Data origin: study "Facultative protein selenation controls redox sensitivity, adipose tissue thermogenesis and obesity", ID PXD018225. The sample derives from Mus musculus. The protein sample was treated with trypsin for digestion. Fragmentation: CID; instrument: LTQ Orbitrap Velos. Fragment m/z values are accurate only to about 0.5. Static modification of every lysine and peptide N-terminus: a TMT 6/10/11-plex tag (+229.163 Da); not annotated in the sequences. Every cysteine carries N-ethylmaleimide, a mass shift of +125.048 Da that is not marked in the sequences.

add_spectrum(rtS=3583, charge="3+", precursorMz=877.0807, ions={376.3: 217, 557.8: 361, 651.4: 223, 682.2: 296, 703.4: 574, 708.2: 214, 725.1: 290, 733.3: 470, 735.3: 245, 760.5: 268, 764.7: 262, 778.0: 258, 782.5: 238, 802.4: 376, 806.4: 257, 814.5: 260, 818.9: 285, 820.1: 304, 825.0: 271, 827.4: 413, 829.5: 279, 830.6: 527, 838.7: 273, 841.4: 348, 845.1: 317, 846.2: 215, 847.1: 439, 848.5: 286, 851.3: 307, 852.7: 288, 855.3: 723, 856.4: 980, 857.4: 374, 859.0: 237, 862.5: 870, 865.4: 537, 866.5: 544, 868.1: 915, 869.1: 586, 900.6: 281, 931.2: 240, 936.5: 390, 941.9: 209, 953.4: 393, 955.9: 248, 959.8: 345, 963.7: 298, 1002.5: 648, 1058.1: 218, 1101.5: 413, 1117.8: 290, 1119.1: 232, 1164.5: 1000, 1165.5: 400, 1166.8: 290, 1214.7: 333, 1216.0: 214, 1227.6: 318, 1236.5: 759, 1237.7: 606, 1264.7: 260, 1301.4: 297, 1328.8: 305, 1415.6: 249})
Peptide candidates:
1. QTEDVAEVLNHCASSNWSER - 99%
Mass error: +4.8 ppm
Cleavages seen: 9 of 19
Protein: CLIP-associating protein 1 (Clasp1, Q80TV8)
Stretches of unproven order: Q1-D4, A6-E7, S14-R20
Matched peaks: 865.4 y7 | 936.5 y8 | 1164.5 y9 | 1301.4 y10 | 651.4 y10++ | 1415.6 y11 | 708.2 y11++ | 764.7 y12++ | 814.5 y13++ | 703.4 b4 | 802.4 b5 | 1002.5 b7 | 1101.5 b8 | 1214.7 b9 | 1328.8 b10 | 733.3 b11++ | 1165.5 y9 M+1